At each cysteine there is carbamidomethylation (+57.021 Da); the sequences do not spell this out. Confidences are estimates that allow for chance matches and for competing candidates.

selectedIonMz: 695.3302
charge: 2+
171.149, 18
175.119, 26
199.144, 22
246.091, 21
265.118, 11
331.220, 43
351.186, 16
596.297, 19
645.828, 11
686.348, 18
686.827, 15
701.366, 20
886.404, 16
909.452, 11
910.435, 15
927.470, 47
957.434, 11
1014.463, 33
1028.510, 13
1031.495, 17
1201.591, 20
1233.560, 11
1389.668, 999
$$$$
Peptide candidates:
#1 GMGLGAGGAEEERR	highly likely
Error: -0.6 ppm
Explained intensity: 13%
Bond coverage: 5 of 13
Protein's organism: Trichoplusia ni
Stretches of unproven order: G1-M2, G5-E12
Assignments:
| m/z | ion |
|---|---|
| 175.12 | y1 |
| 246.09 | b3 |
| 331.22 | y2 |
| 886.40 | y8-NH3 |
| 957.43 | y9-NH3 |
| 1014.46 | y10-NH3 |
| 1031.50 | y10 |
| 1201.59 | y12 |

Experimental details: The study covers Spodoptera frugiperda and Trichoplusia ni. Sample conditions: strain: High Five; material: cells; extract: tryptic peptides, high pH reversed-phase prefractionated; method: MaxQuant Andromeda peak list, HCD FTMS. Proteolysis: trypsin. Fragment peaks have been charge-reduced to 1+ wherever their charge could be determined.